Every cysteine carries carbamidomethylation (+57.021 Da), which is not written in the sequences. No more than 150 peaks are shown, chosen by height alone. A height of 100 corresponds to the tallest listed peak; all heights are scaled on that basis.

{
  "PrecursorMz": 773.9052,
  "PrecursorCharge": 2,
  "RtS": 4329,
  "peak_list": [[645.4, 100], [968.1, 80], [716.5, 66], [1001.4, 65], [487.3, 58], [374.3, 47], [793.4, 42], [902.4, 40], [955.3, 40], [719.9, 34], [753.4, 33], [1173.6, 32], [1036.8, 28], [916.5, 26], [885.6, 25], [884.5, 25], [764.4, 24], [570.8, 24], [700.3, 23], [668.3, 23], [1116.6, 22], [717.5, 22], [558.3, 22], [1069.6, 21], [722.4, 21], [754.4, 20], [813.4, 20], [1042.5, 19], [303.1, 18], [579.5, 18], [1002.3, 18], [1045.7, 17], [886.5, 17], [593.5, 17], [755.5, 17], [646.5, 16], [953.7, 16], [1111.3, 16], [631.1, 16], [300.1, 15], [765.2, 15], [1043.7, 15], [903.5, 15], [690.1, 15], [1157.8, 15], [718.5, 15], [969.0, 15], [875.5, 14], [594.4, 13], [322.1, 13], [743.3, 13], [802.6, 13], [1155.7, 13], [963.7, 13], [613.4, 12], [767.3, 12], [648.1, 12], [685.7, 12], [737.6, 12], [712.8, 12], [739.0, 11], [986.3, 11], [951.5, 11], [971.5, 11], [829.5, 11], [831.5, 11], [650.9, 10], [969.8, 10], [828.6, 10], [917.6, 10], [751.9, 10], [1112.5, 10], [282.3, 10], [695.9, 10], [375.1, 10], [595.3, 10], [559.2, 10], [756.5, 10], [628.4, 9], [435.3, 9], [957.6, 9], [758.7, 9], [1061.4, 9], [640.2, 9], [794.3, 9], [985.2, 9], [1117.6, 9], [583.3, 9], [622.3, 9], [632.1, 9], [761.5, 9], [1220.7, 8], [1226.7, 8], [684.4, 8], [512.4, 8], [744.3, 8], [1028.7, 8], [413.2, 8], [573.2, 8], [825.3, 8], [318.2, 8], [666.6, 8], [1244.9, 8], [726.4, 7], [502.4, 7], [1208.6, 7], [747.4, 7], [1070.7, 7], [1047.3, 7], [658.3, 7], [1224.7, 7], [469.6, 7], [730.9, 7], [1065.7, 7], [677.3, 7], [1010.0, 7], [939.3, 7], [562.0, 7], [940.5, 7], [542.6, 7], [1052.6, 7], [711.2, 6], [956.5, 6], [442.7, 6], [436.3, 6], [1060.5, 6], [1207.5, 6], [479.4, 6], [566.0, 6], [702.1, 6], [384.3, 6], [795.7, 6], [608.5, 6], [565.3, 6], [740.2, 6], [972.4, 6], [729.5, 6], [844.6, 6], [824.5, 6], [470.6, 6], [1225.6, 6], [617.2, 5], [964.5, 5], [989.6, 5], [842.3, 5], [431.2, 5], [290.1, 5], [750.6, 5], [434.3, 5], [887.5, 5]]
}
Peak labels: 303.1 [y2+ +QR]; 374.3 [y3+ +A]; 487.3 [y4+ +L]; 558.3 [y5+ +A]; 645.4 [y6+ +S]; 716.5 [y7+ +A]; 829.5 [y8+ +I]; 916.5 [y9+ +S]; 1045.7 [y10+ +E]; 1116.6 [y11+ +A]; 318.2 [b3+ +DTT]; 431.2 [b4+ +I]; 502.4 [b5+ +A]; 831.5 [b8+ +ESI]; 902.4 [b9+ +A]; 989.6 [b10+ +S]; 1060.5 [b11+ +A]; 1173.6 [b12+ +L]; 628.4 [y6-NH3+]; 300.1 [b3-H2O+]; 413.2 [b4-H2O+]; 613.4 [b6-H2O+]; 884.5 [b9-H2O+]; 971.5 [b10-H2O+]; 1042.5 [b11-H2O+]; 1226.7 [b13-H2O+]; 290.1 [a3+]; 375.1 [y3+ 13C]; 559.2 [y5+ 13C]; 646.5 [y6+ 13C]; 717.5 [y7+ 13C]; 903.5 [b9+ 13C]; 917.6 [y9+ 13C]; 972.4 [b10-H2O+ 13C]; 1043.7 [b11-H2O+ 13C]; 1117.6 [y11+ 13C]
Proposed sequence: DTTIAESIASALAQR [confident, 99%]
Precursor mass error: -2.6 ppm
Explained intensity: 34%
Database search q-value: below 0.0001
Protein: Oxidoreductase (L860_00390, A0A9X5R3J8)
Position in protein: 285-299
Protein's organism: Cutibacterium granulosum
Precursor neutral mass: 1545.796 Da
Residues whose order the peaks leave open: D1-T3, Q14-R15

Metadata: Species sampled: Cutibacterium granulosum DSM 20700. Protease for the digest: trypsin. Run on Orbitrap Fusion Lumos, fragmented with CID. Fragments were measured at unit resolution, so match them within 0.5 m/z.